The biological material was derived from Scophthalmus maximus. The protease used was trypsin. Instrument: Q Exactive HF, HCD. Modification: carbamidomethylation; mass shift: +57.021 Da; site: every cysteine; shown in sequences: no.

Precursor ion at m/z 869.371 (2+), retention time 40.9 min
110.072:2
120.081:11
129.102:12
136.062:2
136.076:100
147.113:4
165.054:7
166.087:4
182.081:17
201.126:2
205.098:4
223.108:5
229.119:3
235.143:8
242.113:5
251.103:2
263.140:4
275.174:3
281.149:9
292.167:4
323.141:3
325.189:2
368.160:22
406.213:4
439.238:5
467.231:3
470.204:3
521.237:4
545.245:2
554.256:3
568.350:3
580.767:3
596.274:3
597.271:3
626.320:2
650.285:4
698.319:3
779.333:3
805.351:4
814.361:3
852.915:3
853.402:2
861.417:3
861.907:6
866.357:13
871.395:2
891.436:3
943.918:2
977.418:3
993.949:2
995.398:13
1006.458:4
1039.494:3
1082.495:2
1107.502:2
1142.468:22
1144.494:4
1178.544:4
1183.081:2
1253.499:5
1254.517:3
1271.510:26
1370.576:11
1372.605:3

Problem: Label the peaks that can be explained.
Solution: immonium F = 120.081, y1-18 = 129.102, immonium Y = 136.076, y1 = 147.113, int VE-28 = 201.126, b2 = 205.098, int VE = 229.119, int YV-28 = 235.143, int YV = 263.140, y2 = 275.174, b3 = 368.160, y3 = 406.213, a4 = 439.238, b4 = 467.231, y4 = 521.237, b5 = 596.274, y5 = 650.285, y6 = 779.333, y7 = 866.357, y8 = 995.398, y9 = 1142.468, y10-18 = 1253.499, y10 = 1271.510, y11 = 1370.576

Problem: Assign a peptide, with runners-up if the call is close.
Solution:
1) FGYVEFESEEDMQK (secure)

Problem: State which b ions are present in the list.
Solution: b2, b3, b4 and b5.